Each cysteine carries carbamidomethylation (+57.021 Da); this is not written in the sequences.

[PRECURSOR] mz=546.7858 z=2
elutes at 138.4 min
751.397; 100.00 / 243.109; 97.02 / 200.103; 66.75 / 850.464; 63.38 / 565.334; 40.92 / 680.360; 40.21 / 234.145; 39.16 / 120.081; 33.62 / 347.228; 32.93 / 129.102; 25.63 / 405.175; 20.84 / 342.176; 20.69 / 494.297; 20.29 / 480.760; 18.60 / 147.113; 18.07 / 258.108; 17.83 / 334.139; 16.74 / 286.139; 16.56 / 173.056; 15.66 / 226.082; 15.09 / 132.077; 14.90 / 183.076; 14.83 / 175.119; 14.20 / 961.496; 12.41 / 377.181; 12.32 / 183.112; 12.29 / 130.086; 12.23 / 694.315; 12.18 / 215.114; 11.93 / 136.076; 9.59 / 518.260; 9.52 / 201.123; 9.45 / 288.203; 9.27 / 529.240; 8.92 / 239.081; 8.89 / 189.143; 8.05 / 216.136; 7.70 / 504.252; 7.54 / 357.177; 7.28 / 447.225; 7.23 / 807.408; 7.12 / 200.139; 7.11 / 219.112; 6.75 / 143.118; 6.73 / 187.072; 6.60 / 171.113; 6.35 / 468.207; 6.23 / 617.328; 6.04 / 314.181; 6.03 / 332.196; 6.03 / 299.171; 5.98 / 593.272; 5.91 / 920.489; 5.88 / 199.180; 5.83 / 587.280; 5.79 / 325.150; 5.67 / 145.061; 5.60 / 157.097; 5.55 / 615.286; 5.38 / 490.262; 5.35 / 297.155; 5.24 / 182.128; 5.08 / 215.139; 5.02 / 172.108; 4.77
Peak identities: y1 147.113 | y2 234.145 | y3 347.228 | y4 494.297 | y5 565.334 | y6 680.360 | y7 751.397 | y8 850.464 | b2 243.109 | b3 342.176 | y1-H2O 129.102 | y1-NH3 130.086 | y2-H2O 216.136 | y9-NH3 961.496 | y9-H2O^2+ 480.760 | b2-NH3 226.082 | b3-NH3 325.150 | a2 215.114 | a3 314.181 | int(VA-CO) 143.118 | int(VA) 171.113 | int(LS-H2O) 183.112 | int(AD) 187.072 | int(LS) 201.123 | int(AF) 219.112 | int(ADA) 258.108 | int(VAD) 286.139 | int(QVA) 299.171 | int(AFL) 332.196 | int(DAF) 334.139 | int(VADA) 357.177 | int(ADAF) 405.175 | int(DAFL) 447.225 | imm. F 120.081
Interpretation: [Carbamyl]-AQVADAFLSK (0.99)
Molecular formula: C48H77N13O16 | Mass error: -3.7 ppm | Share of listed intensity explained: 72% | Cleavages seen: 8 of 9 | Protein's organism: Homo sapiens | Observed mass: 1091.557 Da | Stretches of unproven order: A1-Q2

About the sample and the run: Derived from Homo sapiens. Conditions of this sample: run type: fraction series; strain: HEK293; material: cells; dose: 250 µg peptide; fraction: 01. Peptides were produced with trypsin as the protease. The spectra were recorded with HCD fragmentation.